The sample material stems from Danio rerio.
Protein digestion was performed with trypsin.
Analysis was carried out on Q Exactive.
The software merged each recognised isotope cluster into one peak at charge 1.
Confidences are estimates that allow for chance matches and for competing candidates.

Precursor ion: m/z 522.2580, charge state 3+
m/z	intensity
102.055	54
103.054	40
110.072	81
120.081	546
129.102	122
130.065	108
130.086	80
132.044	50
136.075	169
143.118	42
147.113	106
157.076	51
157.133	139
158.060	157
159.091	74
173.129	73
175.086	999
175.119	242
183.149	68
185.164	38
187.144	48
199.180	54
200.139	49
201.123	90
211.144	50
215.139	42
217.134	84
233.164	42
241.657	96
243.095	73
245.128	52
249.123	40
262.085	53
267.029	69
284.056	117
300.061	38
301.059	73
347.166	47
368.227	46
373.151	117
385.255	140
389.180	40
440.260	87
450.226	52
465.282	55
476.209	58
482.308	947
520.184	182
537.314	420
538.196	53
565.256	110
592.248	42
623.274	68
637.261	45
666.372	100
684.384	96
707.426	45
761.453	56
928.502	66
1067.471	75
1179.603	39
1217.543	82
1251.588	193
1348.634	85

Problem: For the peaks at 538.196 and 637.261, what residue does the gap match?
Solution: Observed difference: 99.065. Matching residue: valine (V). Residue mass: 99.068.

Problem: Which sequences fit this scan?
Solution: EFNM(+15.99)VPFW(+15.99)PPIR (0.90)

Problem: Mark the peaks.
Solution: a1 (102.055), imm. F (120.081), imm. W (159.091), y1 (175.119), y4^2+ (241.657), a2 (249.123), y3-17 (368.227), b3-18 (373.151), y3 (385.255), y4-17 (465.282), y4 (482.308), b4-18 (520.184), b4 (538.196), b5 (637.261), y5 (684.384), y7 (928.502)

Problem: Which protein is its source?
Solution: 5,6-dihydroxyindole-2-carboxylic acid oxidase (tyrp1b, Q6DGE4), residues 428 to 439.